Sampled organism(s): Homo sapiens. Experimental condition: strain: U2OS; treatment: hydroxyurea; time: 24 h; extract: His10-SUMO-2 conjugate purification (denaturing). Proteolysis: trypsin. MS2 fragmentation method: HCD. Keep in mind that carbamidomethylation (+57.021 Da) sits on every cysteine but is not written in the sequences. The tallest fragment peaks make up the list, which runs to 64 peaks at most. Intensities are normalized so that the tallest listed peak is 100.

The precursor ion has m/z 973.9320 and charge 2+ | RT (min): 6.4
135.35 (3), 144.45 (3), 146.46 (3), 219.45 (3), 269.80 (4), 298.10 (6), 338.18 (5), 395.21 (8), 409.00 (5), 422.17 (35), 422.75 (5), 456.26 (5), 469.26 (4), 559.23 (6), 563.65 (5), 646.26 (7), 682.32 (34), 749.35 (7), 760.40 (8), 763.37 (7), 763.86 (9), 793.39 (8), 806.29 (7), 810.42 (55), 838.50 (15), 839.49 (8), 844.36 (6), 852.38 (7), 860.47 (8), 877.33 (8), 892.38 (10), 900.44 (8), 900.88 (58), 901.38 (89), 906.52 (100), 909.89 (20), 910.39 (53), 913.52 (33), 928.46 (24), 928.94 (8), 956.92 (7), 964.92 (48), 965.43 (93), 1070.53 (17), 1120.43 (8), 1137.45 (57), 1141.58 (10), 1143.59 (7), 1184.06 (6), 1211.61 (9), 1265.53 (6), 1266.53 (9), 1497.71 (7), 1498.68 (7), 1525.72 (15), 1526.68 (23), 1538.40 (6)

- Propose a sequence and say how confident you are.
  RTHTGEKPYACSHCDK - 0.99

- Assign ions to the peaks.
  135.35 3 unassigned
144.45 3 unassigned
146.46 3 unassigned
219.45 3 unassigned
269.80 4 unassigned
298.10 6 HC internal
338.18 5 unassigned
395.21 8 b(3)
409.00 5 unassigned
422.17 35 y(3)
422.75 5 unassigned
456.26 5 unassigned
469.26 4 unassigned
559.23 6 y(4)
563.65 5 unassigned
646.26 7 y(5)
682.32 34 b(6)
749.35 7 unassigned
760.40 8 unassigned
763.37 7 unassigned
763.86 9 unassigned
793.39 8 b(7)-NH3
806.29 7 y(6)
810.42 55 b(7)
838.50 15 unassigned
839.49 8 unassigned
844.36 6 unassigned
852.38 7 unassigned
860.47 8 unassigned
877.33 8 y(7)
892.38 10 b(15)-NH3²⁺
900.44 8 unassigned
900.88 58 b(15)²⁺
901.38 89 b(15)²⁺+i
906.52 100 unassigned
909.89 20 unassigned
910.39 53 unassigned
913.52 33 unassigned
928.46 24 unassigned
928.94 8 unassigned
956.92 7 unassigned
964.92 48 precursor-H2O²⁺
965.43 93 precursor-NH3²⁺
1070.53 17 b(9)
1120.43 8 y(9)-NH3
1137.45 57 y(9)
1141.58 10 b(10)
1143.59 7 unassigned
1184.06 6 unassigned
1211.61 9 unassigned
1265.53 6 y(10)
1266.53 9 y(10)+i
1497.71 7 unassigned
1498.68 7 unassigned
1525.72 15 b(13)
1526.68 23 unassigned
1538.40 6 unassigned

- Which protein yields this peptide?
  Transcriptional repressor CTCF (CTCF, P49711), residues 515 to 530.

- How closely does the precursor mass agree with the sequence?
  The expected m/z is 973.9334, making the error -1.5 ppm.

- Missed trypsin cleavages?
  1 skipped, after R1.

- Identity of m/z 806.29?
  What appears at m/z 806.29 is y(6), namely the last 6 residues (CSHCDK), charge 1+.